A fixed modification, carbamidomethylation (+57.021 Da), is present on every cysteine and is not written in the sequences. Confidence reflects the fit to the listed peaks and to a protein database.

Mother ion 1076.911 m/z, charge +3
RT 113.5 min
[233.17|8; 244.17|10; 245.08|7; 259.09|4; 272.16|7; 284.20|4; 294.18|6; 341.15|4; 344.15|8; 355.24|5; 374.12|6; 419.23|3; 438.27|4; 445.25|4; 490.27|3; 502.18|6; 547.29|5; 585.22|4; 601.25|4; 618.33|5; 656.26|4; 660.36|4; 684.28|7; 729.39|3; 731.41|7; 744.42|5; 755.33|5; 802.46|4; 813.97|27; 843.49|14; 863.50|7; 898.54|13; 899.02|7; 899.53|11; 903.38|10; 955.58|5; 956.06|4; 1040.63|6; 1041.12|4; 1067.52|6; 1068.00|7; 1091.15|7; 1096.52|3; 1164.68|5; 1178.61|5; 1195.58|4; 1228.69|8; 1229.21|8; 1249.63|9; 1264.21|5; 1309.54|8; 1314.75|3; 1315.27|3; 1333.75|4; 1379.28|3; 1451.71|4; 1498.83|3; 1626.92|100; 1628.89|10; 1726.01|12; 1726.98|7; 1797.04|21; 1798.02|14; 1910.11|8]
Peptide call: VDEEGATAGAFTGLIAVPTSSLSRPPPSLLFK
Match confidence: 90%
Precursor neutral mass: 3227.711 Da
Order not shown by the fragments: V1-E3, E4-A6, G9-A10, T12-L14, P18-R24, P25-L30, F31-K32
Peaks accounted for: {"y(2)": 294.18, "y(8)": 898.54, "y(15)": 1626.92, "y(15)(2+)": 813.97, "y(16)": 1726.01, "y(16)(2+)": 863.50, "y(17)": 1797.04, "y(17)(2+)": 899.02, "y(18)": 1910.11, "y(18)(2+)": 955.58, "y(21)(2+)": 1091.15, "y(22)(2+)": 1164.68, "y(24)(2+)": 1228.69, "y(25)(2+)": 1264.21, "y(26)(2+)": 1314.75, "b(3)": 344.15, "b(6)": 601.25, "y(30)-18(2+)": 1498.83, "b(7)-18": 684.28, "b(8)-18": 755.33, "int. DE": 245.08, "int. EE": 259.09, "int. TGL": 272.16, "int. GLI": 284.20, "int. GLIA": 355.24, "int. DEE": 374.12, "y(17)(2+) 13C": 899.53}

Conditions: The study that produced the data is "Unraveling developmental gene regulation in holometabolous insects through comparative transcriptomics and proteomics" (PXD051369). The sample comes from Bombyx mori. Conditions of this sample: material: whole animal; time: egg, freshly laid (white); stage: egg. The enzyme used for digestion was trypsin. MS/MS on Orbitrap Exploris 480, fragmentation by HCD.